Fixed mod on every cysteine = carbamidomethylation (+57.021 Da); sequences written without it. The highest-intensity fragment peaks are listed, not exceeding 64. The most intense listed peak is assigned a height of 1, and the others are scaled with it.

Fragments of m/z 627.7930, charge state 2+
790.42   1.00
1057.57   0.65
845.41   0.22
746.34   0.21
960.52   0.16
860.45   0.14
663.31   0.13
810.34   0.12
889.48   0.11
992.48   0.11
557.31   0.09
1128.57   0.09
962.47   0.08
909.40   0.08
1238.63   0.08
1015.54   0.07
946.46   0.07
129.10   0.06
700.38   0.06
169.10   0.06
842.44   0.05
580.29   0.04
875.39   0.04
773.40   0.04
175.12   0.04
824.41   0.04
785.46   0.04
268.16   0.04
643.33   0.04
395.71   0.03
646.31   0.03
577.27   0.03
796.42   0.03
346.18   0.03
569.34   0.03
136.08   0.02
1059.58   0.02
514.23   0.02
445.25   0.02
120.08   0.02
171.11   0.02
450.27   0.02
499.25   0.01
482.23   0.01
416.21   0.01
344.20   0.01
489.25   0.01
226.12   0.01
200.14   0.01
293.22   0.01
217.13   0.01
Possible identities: {"TPFVM[Oxidation]GTTGGDR": "probable"}
Modifications: oxidation on M5
Calculated monoisotopic mass: 1253.5710 Da
Mass error: +0.3 ppm
Bond coverage: 5 of 11
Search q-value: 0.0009
Taxon: Chlamydomonas reinhardtii
Precursor neutral mass: 1253.571 Da
Order not shown by the fragments: P2-F3, G6-D11
Fragment annotation: [(175.12, "y1"), (663.31, "y7"), (810.34, "y8"), (909.40, "y9"), (577.27, "y11²⁺"), (346.18, "b3"), (445.25, "b4"), (746.34, "y8-CH4SO"), (845.41, "y9-CH4SO"), (992.48, "y10-CH4SO"), (171.11, "a2"), (120.08, "imm. F")]

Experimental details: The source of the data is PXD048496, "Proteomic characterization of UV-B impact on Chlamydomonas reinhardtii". Species sampled: Chlamydomonas reinhardtii. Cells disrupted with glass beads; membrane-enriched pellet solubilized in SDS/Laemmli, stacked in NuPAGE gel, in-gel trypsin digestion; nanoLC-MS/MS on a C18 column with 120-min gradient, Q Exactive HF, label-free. Sample conditions: material: cells, membrane-enriched pellet; treatment: control (UV-B blocked); time: 16 h; medium: High Salt Medium. Enzymatic digestion was performed using trypsin. Run on Q Exactive HF.